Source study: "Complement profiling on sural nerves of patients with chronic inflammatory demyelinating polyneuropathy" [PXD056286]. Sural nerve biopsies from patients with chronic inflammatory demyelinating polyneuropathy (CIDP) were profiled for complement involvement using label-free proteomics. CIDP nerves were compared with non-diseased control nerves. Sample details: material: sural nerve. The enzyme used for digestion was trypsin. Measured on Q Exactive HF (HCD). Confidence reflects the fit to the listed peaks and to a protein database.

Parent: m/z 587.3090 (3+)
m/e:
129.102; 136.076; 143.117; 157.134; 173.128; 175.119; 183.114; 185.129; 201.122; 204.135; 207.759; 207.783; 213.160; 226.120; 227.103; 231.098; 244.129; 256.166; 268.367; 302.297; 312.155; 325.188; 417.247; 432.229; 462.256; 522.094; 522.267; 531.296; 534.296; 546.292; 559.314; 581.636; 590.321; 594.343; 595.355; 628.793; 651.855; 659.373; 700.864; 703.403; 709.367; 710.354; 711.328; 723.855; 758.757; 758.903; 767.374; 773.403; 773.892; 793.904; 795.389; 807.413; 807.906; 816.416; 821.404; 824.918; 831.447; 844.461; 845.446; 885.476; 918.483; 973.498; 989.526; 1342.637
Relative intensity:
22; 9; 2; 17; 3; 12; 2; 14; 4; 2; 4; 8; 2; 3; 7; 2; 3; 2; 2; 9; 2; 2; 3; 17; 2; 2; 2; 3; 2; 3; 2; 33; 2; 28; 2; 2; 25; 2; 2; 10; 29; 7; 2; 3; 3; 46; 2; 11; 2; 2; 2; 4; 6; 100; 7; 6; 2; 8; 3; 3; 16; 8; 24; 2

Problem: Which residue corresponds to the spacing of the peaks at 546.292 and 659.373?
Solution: The gap comes to 113.081. The residue that fits is leucine or isoleucine (L/I), residue mass 113.084.

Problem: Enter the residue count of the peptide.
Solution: It has 15 residues.

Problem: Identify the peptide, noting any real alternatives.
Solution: KDVDDATLSRLELER
How sure: 99%
Runners-up: nothing close

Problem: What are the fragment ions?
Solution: 173.128 = int LS-CO | 175.119 = y1 | 183.114 = int LS-H2O | 201.122 = int LS | 226.120 = b2-H2O | 227.103 = b2-NH3 | 244.129 = b2 | 325.188 = b3-H2O | 417.247 = y3 | 546.292 = y4 | 581.636 = precursor-NH3³⁺ | 594.343 = y10²⁺ | 651.855 = y11²⁺ | 659.373 = y5 | 709.367 = y12²⁺ | 758.903 = y13²⁺ | 807.413 = y14-H2O²⁺ | 807.906 = y14-NH3²⁺ | 816.416 = y14²⁺ | 885.476 = y7-NH3

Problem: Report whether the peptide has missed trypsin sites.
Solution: 2, located after K1 and R10.